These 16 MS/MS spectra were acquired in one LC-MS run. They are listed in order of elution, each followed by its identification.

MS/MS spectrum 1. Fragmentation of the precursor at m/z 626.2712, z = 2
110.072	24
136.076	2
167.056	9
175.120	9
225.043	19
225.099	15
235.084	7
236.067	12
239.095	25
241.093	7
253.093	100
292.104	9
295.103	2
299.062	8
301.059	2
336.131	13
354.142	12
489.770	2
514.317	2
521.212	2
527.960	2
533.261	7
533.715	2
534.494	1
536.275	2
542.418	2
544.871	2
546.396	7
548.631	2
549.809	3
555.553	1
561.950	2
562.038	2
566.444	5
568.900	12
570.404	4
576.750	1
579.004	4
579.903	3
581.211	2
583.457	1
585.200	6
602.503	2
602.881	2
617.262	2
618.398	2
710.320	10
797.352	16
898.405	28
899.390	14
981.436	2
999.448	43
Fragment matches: y1 = 175.120, y7 = 710.320, y8 = 797.352, y9 = 898.405, y10 = 999.448, b2 = 253.093, b3 = 354.142, y10-H2O = 981.436, b2-H2O = 235.084, b3-H2O = 336.131, a2 = 225.099, precursor-H2O++ = 617.262, imm H = 110.072, imm Y = 136.076
Match: DHTTSGSGGYNR, probability 90%
From protein: Casparian strip membrane protein 2 (CASP2, Q9CAX3)

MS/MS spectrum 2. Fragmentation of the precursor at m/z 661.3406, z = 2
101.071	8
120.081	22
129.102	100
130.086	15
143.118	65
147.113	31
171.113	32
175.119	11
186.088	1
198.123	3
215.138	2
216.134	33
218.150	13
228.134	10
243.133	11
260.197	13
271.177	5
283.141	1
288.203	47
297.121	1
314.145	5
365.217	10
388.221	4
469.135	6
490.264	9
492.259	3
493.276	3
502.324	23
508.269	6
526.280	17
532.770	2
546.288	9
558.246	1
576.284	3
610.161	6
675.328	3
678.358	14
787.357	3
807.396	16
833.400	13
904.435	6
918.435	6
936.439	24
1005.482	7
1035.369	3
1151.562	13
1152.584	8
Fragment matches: y1 = 147.113, y2 = 218.150, y3 = 365.217, y4 = 493.276, y6 = 678.358, y7 = 807.396, y8 = 936.439, y9++ = 532.770, y10 = 1151.562, y10++ = 576.284, b2 = 171.113, y1-H2O = 129.102, y1-NH3 = 130.086, y8-H2O = 918.435, a2 = 143.118, internal-GQ = 186.088, internal-SK-H2O = 198.123, internal-SK = 216.134, internal-GQQ = 314.145, imm Q = 101.071, imm F = 120.081
Match: AVSKEEGQQFAK, probability 99%

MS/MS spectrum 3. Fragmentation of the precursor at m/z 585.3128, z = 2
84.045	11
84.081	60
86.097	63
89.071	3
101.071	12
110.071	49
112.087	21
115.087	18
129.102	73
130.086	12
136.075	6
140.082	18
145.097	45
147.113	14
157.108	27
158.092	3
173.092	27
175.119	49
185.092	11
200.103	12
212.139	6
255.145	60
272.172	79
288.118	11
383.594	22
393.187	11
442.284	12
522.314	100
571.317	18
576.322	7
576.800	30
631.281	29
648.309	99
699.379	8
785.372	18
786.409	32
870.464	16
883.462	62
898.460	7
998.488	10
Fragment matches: y1 = 175.119, y2 = 272.172, y4 = 522.314, b5 = 648.309, b6 = 785.372, b6++ = 393.187, b7 = 898.460, y1-H2O = 157.108, y1-NH3 = 158.092, y2-NH3 = 255.145, b5-NH3 = 631.281, precursor-NH3++ = 576.800, imm Q-NH3 = 84.045, imm L/I = 86.097, imm Q = 101.071, imm H = 110.071, imm R-NH3 = 112.087
Match: RQTFDHIPR, probability 99%
Apparently also in the isolation window: TADPSQEAVPR [z=2] - b2 = 173.092, b3 = 288.118, y5 = 571.317, y6 = 699.379, y7 = 786.409, y8 = 883.462, y9 = 998.488

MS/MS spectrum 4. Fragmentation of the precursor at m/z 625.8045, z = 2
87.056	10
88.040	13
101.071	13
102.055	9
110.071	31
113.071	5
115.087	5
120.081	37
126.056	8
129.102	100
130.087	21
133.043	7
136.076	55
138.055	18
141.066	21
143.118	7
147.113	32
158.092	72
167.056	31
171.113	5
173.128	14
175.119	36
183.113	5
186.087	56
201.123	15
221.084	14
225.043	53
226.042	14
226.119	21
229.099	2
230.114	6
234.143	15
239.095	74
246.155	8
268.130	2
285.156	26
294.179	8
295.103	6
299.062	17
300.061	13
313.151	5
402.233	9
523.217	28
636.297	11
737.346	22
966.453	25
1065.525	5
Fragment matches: y1 = 147.113, y2 = 234.143, y4 = 523.217, y5 = 636.297, y6 = 737.346, y8 = 966.453, y9 = 1065.525, b2 = 186.087, b3 = 285.156, y1-H2O = 129.102, y1-NH3 = 130.087, b3-NH3 = 268.130, a1 = 87.056, a2 = 158.092, imm Q = 101.071, imm E = 102.055, imm C(cam) = 133.043
Match: NAVTQTLC(cam)ESK, probability 99%

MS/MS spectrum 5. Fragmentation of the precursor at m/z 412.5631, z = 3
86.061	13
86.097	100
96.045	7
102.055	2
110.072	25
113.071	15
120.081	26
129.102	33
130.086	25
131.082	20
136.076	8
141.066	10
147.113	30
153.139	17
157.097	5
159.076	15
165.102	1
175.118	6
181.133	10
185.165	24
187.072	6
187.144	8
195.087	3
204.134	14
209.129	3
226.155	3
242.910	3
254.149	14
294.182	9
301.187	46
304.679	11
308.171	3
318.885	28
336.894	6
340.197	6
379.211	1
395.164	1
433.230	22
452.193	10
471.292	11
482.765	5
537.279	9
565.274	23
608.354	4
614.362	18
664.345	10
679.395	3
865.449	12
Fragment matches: y1 = 147.113, y2 = 204.134, y3 = 301.187, y5 = 471.292, y6 = 608.354, y6++ = 304.679, y7 = 679.395, y7++ = 340.197, y9 = 865.449, y9++ = 433.230, y10++ = 482.765, b2 = 159.076, y1-H2O = 129.102, y1-NH3 = 130.086, b2-H2O = 141.066, b3-H2O = 254.149, a2 = 131.082, internal-VG = 157.097, internal-GE = 187.072, internal-HG = 195.087, internal-HGL = 308.171, internal-AHGL = 379.211, internal-GEAH = 395.164, imm L/I = 86.097, imm E = 102.055, imm H = 110.072
Match: GTLVGEAHGLPGK, probability 99%

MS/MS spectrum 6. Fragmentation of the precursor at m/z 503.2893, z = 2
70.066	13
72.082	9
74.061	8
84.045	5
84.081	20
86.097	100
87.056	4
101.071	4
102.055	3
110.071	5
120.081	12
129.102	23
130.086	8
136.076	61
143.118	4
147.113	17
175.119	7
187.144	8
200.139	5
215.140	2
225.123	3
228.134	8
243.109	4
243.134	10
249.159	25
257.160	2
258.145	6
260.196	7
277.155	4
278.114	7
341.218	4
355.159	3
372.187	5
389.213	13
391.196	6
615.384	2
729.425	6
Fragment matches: y1 = 147.113, y3 = 389.213, y5 = 615.384, y6 = 729.425, b2 = 277.155, b3 = 391.196, y1-H2O = 129.102, y1-NH3 = 130.086, y2-H2O = 257.160, y2-NH3 = 258.145, y3-NH3 = 372.187, a2 = 249.159, internal-NL-CO = 200.139, internal-NL = 228.134, internal-NQ = 243.109, internal-YN = 278.114, internal-NLI = 341.218, imm Q-NH3 = 84.045, imm K-NH3 = 84.081, imm L/I = 86.097, imm N = 87.056, imm Q = 101.071, imm Y = 136.076
Match: LYNLINQK, probability 95%

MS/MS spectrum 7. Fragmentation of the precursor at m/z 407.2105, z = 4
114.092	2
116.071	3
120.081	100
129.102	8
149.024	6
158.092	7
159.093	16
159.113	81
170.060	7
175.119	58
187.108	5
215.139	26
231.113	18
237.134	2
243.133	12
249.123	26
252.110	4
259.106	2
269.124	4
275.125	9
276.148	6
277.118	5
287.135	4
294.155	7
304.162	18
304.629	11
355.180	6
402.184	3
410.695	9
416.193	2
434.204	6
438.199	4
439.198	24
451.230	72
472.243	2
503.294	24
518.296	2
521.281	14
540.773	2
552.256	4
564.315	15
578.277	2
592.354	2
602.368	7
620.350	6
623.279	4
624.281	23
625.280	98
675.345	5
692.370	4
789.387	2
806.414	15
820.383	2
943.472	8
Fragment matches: y1 = 175.119, y2 = 304.162, y3 = 451.230, y4 = 564.315, y5 = 692.370, y6 = 806.414, y7 = 943.472, y7++ = 472.243, y8++ = 540.773, b2 = 243.133, y1-NH3 = 158.092, y2-NH3 = 287.135, y3-NH3 = 434.204, y5-NH3 = 675.345, y6-NH3 = 789.387, a2 = 215.139, internal-EF-CO = 249.123, internal-HN = 252.110, internal-EF-H2O = 259.106, internal-HH = 275.125, internal-EF = 277.118, imm F = 120.081
Match: LEFGVHHNQIFER, probability 99%
Apparently also in the isolation window: HVGVGAVVGAISR [z=3] - b2 = 237.134, b3 = 294.155, y5 = 503.294, b6 = 521.281, b7 = 620.350

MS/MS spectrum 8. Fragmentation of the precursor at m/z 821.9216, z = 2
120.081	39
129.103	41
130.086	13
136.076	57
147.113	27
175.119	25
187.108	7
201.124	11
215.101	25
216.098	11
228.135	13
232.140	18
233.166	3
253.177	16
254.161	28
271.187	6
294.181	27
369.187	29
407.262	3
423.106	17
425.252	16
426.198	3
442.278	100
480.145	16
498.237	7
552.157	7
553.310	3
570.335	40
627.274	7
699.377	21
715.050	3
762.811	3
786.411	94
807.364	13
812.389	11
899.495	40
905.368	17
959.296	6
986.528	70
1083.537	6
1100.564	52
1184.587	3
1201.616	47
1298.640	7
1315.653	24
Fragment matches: y1 = 175.119, y2 = 232.140, y4 = 442.278, y5 = 570.335, y6 = 699.377, y7 = 786.411, y8 = 899.495, y9 = 986.528, y10 = 1100.564, y11 = 1201.616, y12 = 1315.653, b2 = 215.101, y4-NH3 = 425.252, y5-NH3 = 553.310, y10-NH3 = 1083.537, y11-NH3 = 1184.587, a2 = 187.108, internal-SL = 201.124, internal-NT = 216.098, internal-LN = 228.135
Match: VDLNTNSLSEQPLGR, probability 99%

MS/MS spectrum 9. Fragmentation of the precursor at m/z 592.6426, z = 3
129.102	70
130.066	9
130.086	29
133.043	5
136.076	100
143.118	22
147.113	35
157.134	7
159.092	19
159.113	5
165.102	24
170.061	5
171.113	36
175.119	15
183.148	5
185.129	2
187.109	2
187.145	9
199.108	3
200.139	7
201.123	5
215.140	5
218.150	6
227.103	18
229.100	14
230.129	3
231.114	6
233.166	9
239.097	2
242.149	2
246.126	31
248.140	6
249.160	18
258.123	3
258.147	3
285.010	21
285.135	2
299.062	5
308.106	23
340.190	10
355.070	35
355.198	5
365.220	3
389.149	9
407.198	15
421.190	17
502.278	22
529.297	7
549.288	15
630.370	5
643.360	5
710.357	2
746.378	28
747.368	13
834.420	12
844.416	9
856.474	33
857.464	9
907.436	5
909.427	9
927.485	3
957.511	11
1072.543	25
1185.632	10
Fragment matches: y1 = 147.113, y2 = 218.150, y3 = 365.220, y4 = 502.278, y5 = 630.370, y7 = 856.474, y8 = 957.511, y9 = 1072.543, y10 = 1185.632, b2 = 171.113, y1-H2O = 129.102, y1-NH3 = 130.086, y2-H2O = 200.139, y2-NH3 = 201.123, a2 = 143.118, internal-PEK = 355.198, internal-C(cam)ID = 389.149, internal-IFC(cam) = 421.190, imm C(cam) = 133.043
Match: VAIFC(cam)IDTPEKHFAK, probability 99%

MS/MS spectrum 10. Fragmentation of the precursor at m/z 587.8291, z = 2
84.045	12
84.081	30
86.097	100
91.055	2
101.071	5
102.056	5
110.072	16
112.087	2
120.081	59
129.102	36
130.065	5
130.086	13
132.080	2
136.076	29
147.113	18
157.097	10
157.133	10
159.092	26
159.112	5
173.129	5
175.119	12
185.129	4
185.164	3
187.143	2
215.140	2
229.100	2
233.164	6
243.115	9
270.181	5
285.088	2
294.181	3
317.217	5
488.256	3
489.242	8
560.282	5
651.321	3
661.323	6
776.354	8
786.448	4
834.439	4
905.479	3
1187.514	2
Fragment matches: y1 = 147.113, y3 = 317.217, y8 = 834.439, y9 = 905.479, b2 = 157.097, b3 = 270.181, y1-NH3 = 130.086, a2 = 129.102, imm K-NH3 = 84.081, imm L/I = 86.097
Match: GVLADGMTIAVK, probability 90%

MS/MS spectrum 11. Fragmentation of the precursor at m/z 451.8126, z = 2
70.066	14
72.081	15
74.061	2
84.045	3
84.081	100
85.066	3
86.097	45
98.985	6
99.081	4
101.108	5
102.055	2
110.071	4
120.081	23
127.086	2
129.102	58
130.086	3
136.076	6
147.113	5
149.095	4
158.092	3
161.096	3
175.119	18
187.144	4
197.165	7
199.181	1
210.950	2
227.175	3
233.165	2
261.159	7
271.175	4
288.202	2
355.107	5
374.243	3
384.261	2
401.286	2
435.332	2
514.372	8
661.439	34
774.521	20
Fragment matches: y1 = 175.119, y2 = 288.202, y3 = 401.286, y4 = 514.372, y5 = 661.439, y6 = 774.521, y1-NH3 = 158.092, y2-NH3 = 271.175, y3-NH3 = 384.261, a1 = 101.108, internal-LFL = 374.243, imm K-NH3 = 84.081, imm L/I = 86.097, imm F = 120.081
Match: KLFLLLR, probability 99%

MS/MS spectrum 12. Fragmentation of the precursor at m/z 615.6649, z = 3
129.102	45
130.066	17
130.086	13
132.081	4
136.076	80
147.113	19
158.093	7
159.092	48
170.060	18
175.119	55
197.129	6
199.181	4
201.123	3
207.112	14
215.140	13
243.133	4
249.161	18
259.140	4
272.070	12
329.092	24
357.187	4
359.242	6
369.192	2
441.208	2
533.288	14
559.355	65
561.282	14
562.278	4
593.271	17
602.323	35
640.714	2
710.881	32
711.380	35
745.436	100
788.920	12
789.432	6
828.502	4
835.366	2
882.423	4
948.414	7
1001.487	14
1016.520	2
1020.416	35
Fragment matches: y1 = 175.119, y5 = 559.355, y6 = 745.436, y12++ = 711.380, b4 = 561.282, b8 = 1001.487, y1-NH3 = 158.093, a2 = 249.161, a4 = 533.288, internal-IT-H2O = 197.129, internal-IT = 215.140, internal-PTNQ = 441.208, imm Y = 136.076, imm W = 159.092
Match: YLFHPTNQVWGLITR, probability 90%

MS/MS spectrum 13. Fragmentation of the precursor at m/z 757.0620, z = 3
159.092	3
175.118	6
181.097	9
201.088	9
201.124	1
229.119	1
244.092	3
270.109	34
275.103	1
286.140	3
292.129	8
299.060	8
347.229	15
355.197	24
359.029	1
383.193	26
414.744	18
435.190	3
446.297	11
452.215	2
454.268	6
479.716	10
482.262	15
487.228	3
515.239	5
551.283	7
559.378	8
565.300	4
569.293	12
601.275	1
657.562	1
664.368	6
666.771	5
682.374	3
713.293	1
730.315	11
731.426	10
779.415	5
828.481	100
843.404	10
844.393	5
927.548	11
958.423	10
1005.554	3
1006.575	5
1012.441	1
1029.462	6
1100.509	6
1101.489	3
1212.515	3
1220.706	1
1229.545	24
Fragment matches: y3 = 347.229, y4 = 446.297, y5 = 559.378, y7 = 731.426, y8 = 828.481, y8++ = 414.744, y9 = 927.548, b4 = 487.228, b5 = 601.275, b6 = 730.315, b7 = 843.404, b8 = 958.423, b8++ = 479.716, b9 = 1029.462, b9++ = 515.239, b10 = 1100.509, b11 = 1229.545, b6-NH3 = 713.293, b9-NH3 = 1012.441, b11-NH3 = 1212.515, internal-AE = 201.088, internal-SI = 201.124, internal-ID = 229.119, internal-NE = 244.092, internal-PGD = 270.109, internal-GDI = 286.140, internal-PGDI = 383.193, internal-PGDIV = 482.262, internal-PGDIVS = 569.293, imm W = 159.092
Match: DGKWNEIDAAELVPGDIVSIK, probability 99%

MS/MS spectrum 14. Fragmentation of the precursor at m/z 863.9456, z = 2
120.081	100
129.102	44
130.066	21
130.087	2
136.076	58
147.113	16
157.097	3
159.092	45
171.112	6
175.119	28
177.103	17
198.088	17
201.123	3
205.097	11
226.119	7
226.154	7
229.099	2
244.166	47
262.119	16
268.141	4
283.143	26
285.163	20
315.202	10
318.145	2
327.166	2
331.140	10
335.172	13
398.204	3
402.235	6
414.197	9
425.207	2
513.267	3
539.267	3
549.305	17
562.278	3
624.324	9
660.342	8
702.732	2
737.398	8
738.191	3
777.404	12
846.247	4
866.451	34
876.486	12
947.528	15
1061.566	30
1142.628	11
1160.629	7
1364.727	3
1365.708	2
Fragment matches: y1 = 147.113, y2 = 244.166, y3 = 315.202, y4 = 402.235, y5 = 549.305, y8 = 876.486, y9 = 947.528, y10 = 1061.566, y11 = 1160.629, y13 = 1364.727, y1-H2O = 129.102, y1-NH3 = 130.087, y2-H2O = 226.154, y11-H2O = 1142.628, b3-H2O = 198.088, internal-AV = 171.112, internal-GF-CO = 177.103, internal-GF = 205.097, internal-GFG = 262.119, internal-NAVE = 414.197, imm F = 120.081
Match: ASGFGFVNAVEVFSAPK, probability 99%

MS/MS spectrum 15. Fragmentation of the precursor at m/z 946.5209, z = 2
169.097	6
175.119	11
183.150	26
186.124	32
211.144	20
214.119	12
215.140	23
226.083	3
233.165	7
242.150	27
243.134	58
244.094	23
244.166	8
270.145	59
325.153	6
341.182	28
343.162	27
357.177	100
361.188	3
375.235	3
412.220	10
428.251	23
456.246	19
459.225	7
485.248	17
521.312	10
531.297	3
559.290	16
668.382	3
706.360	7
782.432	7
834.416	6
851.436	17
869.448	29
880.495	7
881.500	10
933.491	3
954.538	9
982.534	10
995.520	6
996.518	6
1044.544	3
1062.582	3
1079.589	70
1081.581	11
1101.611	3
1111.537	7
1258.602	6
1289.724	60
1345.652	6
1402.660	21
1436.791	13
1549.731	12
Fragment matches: y4 = 521.312, y5 = 668.382, y6 = 782.432, y7 = 869.448, y8 = 982.534, y9 = 1079.589, y11 = 1289.724, y12 = 1436.791, b2 = 243.134, b3 = 357.177, b4 = 456.246, y7-H2O = 851.436, y9-H2O++ = 531.297, a2 = 215.140, a4 = 428.251, internal-PL-CO = 183.150, internal-NV-CO = 186.124, internal-PL = 211.144, internal-NV = 214.119, internal-EN-H2O = 226.083, internal-EN = 244.094, internal-ENV-H2O = 325.153, internal-ENV = 343.162, internal-NVF = 361.188, internal-PLSN = 412.220, internal-PLSNF = 559.290, internal-PLSNFF = 706.360
Match: IENVFPLPLSNFFQVK, probability 99%

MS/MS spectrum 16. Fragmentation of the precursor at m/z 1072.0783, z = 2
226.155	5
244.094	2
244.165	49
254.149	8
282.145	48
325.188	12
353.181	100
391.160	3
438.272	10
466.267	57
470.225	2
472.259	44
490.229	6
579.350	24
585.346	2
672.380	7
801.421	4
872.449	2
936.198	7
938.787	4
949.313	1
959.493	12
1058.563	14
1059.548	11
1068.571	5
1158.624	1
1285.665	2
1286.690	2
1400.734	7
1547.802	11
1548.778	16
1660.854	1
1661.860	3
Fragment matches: y2 = 244.165, y4 = 472.259, y5 = 585.346, y6 = 672.380, y7 = 801.421, y8 = 872.449, y9 = 959.493, y10 = 1058.563, y12 = 1285.665, y13 = 1400.734, y14 = 1547.802, y15 = 1660.854, y2-H2O = 226.155, b3-NH3 = 282.145, b4-NH3 = 353.181, b5-NH3 = 466.267, b6-NH3 = 579.350, b10-NH3 = 1068.571, internal-DQ = 244.094, internal-FDQ = 391.160, internal-FDQV = 490.229
Match: QAVALIFDQVVSAESLPMPK, probability 99%

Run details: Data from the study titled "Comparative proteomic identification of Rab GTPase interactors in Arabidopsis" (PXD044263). Sample origin: Arabidopsis thaliana. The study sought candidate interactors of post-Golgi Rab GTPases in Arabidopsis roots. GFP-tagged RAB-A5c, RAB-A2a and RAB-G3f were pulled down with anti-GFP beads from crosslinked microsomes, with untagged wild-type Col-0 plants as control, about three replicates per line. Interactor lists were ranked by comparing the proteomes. Sample conditions: strain: Col-0; material: roots; treatment: naphthyl acetic acid; dose: 5 µM; time: 3 days after treatment (17 days growth); medium: 0.3x Murashige and Skoog, 1% sucrose, liquid; extract: anti-GFP co-immunoprecipitation of crosslinked microsomes. Proteins were proteolysed with trypsin. What were the spectra measured on? Q Exactive.